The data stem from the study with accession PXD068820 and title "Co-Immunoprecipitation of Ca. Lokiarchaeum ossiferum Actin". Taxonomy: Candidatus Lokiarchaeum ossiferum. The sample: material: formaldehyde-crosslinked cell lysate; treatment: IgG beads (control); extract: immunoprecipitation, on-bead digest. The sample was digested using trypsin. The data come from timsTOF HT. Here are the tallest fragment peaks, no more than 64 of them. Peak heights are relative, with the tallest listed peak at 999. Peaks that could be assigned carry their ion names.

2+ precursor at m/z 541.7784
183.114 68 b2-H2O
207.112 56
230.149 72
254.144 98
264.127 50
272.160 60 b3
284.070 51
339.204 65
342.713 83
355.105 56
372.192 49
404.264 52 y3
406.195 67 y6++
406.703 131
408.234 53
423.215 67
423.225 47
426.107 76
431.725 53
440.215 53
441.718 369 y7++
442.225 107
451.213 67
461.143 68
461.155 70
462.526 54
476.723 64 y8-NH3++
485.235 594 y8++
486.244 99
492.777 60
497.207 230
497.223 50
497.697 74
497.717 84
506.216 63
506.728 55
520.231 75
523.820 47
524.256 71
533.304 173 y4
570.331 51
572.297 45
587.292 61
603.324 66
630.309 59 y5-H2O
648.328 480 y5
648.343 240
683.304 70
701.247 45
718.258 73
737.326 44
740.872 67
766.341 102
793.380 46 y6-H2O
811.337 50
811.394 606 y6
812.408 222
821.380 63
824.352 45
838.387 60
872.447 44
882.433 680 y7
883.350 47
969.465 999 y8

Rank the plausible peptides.
ISAYDETRK (almost certain)

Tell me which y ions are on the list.
y3, y4, y5, y6, y7 and y8.

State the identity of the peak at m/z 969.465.
mz=969.465; ion=y8; description=the last 8 residues (SAYDETRK), charge 1+